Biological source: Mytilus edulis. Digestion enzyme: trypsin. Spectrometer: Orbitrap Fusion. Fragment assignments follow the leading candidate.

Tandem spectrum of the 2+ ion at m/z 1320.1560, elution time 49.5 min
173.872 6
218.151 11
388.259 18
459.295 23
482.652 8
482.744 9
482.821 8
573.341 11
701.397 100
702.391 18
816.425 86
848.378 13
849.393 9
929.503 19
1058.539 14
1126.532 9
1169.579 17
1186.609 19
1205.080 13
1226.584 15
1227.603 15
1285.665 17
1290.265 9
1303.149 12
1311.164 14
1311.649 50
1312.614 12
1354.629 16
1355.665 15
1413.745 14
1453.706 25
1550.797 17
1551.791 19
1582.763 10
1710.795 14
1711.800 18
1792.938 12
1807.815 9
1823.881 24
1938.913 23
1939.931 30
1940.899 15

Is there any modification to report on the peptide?
Nope.

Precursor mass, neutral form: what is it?
Evaluating 2 × (m/z − 1.00728) gives 2638.297 Da.

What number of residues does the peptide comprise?
It contains 24 residues.

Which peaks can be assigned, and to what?
218.15	y(2) +AK
388.26	y(4) +GL
459.30	y(5) +A
573.34	y(6) +N
701.40	y(8) +GA
816.43	y(9) +D
929.50	y(10) +L
1058.54	y(11) +E
1186.61	y(12) +Q
1285.67	y(13) +V
1413.75	y(14) +Q
1550.80	y(15) +H
848.38	b(7)
1226.58	b(10) +LQH
1354.63	b(11) +Q
1453.71	b(12) +V
1710.80	b(14) +QE
1823.88	b(15) +L
1938.91	b(16) +D
1126.53	b(20) 2+
1169.58	y(12)-NH3
1311.16	precursor-H2O 2+
1311.65	precursor-NH3 2+
1551.79	y(15) iso1
1711.80	b(14) iso1
1939.93	b(16) iso1

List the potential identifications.
LTQENFDLQHQVQELDGANAGLAK, 0.99

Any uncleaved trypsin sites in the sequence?
No site was missed.

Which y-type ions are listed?
y2, y4, y5, y6, y8, y9, y10, y11, y12, y13, y14 and y15.